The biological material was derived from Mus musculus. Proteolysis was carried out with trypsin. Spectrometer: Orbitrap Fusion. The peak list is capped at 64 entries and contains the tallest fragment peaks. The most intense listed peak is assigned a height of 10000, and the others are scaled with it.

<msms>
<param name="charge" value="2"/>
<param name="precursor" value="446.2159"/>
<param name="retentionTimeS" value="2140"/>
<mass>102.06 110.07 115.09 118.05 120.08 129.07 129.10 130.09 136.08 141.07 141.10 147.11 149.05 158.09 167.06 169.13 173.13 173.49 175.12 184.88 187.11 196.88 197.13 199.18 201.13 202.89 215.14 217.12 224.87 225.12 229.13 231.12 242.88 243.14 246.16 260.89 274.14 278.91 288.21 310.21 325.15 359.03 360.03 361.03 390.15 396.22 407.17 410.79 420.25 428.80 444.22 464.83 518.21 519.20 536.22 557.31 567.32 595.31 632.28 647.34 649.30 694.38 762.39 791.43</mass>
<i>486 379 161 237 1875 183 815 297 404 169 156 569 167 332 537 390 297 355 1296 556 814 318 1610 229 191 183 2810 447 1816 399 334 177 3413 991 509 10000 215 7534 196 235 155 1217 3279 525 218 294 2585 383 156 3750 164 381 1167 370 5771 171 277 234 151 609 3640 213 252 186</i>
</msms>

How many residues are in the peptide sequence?
Its length is 7 residues.

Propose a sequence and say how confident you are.
ELIEC[Carboxymethyl]AR
Chance of being right: 99%

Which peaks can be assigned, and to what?
mz,ion
536.22,y(4)
649.30,y(5)
215.14,a(2)
407.17,y(3)
175.12,y(1)
518.21,y(4)-H2O
243.14,b(2)
246.16,y(2)
102.06,a(1)
225.12,b(2)-H2O
229.13,y(2)-NH3
158.09,y(1)-NH3
762.39,y(6)
390.15,y(3)-NH3
325.15,y(5)^2+
632.28,y(5)-NH3

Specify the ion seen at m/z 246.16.
Ion y(2) is the peak at m/z 246.16: the last 2 residues (AR), charge 1+.

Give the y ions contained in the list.
y1, y2, y3, y4, y5 and y6.

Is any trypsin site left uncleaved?
No missed sites.

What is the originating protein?
Talin-1 (Tln1, P26039), residues 1949 to 1955 (other genes whose proteins hold it: 1).